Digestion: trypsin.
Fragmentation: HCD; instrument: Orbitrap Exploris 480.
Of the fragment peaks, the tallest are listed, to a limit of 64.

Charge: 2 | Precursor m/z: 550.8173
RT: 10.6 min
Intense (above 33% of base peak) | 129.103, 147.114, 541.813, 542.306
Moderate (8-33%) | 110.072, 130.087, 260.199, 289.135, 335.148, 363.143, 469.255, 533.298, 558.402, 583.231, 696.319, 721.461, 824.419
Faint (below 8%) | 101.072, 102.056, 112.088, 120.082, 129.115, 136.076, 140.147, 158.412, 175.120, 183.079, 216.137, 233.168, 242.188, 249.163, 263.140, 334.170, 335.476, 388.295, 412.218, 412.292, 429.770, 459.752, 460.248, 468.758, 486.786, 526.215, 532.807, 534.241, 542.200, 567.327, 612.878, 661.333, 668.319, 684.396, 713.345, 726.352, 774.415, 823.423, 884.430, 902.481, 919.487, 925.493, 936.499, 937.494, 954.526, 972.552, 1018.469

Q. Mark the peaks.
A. 542.306 = prec-NH3²⁺; 129.103 = y_1-H2O; 541.813 = prec-H2O²⁺; 147.114 = y_1; 260.199 = y_2; 130.087 = y_1-NH3; 363.143 = b_4-NH3; 696.319 = b_7-NH3; 110.072 = imm H; 721.461 = y_6; 824.419 = b_8-NH3; 469.255 = b_9-NH3²⁺; 558.402 = y_5; 583.231 = b_6-NH3; 937.494 = b_9-NH3; 388.295 = y_3; 823.423 = b_8-H2O; 468.758 = b_9-H2O²⁺; 242.188 = y_2-H2O; 412.218 = b_8-H2O²⁺; 526.215 = b_5-NH3; 936.499 = b_9-H2O; 486.786 = y_9²⁺; 954.526 = b_9; 136.076 = imm Y; 713.345 = b_7; 412.292 = int(GIKL); 101.072 = a_1; 972.552 = y_9; 429.770 = y_7²⁺

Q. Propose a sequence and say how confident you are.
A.
  QGGHYGIKLK (prob. 0.99)

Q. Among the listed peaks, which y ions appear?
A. y1, y2, y3, y5, y6, y7 and y9.

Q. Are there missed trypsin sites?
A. 1, located after K8.

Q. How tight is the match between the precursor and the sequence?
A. Error +5.6 ppm vs. calculated m/z 550.8142.

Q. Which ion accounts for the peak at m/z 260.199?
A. It is y_2 at m/z 260.199: the last 2 residues (LK), charge 1+.